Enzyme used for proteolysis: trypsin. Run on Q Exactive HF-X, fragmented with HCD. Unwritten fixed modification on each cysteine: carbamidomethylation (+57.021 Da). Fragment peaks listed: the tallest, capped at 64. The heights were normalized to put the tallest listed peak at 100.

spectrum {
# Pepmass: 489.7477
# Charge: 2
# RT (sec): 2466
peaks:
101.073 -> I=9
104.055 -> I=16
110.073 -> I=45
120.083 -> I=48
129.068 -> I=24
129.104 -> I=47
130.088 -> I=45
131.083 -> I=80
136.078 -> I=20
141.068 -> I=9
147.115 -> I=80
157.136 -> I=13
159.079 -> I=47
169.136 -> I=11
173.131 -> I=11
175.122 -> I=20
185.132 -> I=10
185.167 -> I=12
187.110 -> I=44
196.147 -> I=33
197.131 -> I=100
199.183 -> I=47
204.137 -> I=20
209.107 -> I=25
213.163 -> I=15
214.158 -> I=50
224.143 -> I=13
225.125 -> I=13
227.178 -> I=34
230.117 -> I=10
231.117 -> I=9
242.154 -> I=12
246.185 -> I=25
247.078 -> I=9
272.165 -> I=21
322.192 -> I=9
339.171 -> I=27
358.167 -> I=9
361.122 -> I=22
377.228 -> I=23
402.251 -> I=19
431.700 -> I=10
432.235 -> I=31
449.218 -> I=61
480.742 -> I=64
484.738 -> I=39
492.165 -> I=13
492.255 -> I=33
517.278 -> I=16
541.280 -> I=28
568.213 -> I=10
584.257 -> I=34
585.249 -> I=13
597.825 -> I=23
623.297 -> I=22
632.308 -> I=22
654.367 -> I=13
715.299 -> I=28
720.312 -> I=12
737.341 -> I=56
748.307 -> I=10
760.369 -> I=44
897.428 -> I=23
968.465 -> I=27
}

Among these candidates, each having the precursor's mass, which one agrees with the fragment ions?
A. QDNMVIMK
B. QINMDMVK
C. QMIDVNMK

B (QINMDMVK).

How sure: almost certain, 99%
Annotation:
m/z 147.115: y(1)
m/z 480.742: precursor-H2O++
m/z 737.341: y(6)
m/z 214.158: a(2)
m/z 129.104: y(1)-H2O
m/z 130.088: y(1)-NH3
m/z 584.257: b(5)-H2O
m/z 492.255: y(4)
m/z 715.299: b(6)-H2O
m/z 339.171: b(3)-NH3
m/z 246.185: y(2)
m/z 377.228: y(3)
m/z 361.122: int(NMD)
m/z 623.297: y(5)
m/z 104.055: M immonium
m/z 225.125: b(2)-NH3
m/z 224.143: b(2)-H2O
m/z 492.165: int(NMDM)
m/z 242.154: b(2)
m/z 720.312: y(6)-NH3
m/z 101.073: a(1)